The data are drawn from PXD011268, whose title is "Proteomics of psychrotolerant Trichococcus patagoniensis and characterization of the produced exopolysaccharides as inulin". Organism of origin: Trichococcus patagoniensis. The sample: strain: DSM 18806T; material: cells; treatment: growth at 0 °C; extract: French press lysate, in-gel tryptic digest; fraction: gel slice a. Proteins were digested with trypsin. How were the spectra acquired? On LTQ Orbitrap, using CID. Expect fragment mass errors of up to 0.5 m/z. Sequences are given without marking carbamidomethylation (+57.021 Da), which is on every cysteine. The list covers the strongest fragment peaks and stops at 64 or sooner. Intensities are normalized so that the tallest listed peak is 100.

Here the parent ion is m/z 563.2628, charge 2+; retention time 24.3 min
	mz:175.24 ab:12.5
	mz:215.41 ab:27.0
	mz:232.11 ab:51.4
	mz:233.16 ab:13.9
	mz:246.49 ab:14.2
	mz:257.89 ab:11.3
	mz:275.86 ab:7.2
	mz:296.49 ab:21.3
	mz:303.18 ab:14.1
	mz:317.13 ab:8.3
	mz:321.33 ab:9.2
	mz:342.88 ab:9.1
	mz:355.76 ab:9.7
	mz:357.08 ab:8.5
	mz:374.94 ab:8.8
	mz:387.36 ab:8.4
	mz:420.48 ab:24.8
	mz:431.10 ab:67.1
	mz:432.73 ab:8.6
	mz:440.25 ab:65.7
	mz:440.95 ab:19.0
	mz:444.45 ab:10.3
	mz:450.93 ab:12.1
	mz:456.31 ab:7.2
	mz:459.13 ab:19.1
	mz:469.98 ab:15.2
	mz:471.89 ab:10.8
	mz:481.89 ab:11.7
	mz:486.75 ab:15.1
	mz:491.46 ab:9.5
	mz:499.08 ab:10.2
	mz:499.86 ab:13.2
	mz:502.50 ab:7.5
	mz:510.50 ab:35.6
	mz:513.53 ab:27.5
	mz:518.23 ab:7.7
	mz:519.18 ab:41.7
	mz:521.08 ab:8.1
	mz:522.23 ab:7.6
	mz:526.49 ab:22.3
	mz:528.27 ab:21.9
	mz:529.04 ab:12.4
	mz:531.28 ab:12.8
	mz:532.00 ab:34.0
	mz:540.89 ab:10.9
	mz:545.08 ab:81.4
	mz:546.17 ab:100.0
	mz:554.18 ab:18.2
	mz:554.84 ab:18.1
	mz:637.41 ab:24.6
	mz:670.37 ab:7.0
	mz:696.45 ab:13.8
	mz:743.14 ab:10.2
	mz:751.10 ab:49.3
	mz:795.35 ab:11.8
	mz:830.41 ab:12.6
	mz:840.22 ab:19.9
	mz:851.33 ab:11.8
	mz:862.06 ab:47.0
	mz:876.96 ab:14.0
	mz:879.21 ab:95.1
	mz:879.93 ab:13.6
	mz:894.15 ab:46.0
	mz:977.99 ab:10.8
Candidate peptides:
  VFQM[Oxidation]DWAGR (0.99)
Modifications: oxidation on M4
Monoisotopic mass: 1124.5073 Da
Cleavages seen: 4 of 8
From protein: Polyribonucleotide nucleotidyltransferase (pnp, A0A2T5IRH4)
Precursor neutral mass: 1124.511 Da
Peak labels:
879.21 → y7
440.25 → y7^2+
232.11 → y2
751.10 → y6
894.15 → b7
554.18 → p-H2O^2+
303.18 → y3
374.94 → b3
357.08 → b3-H2O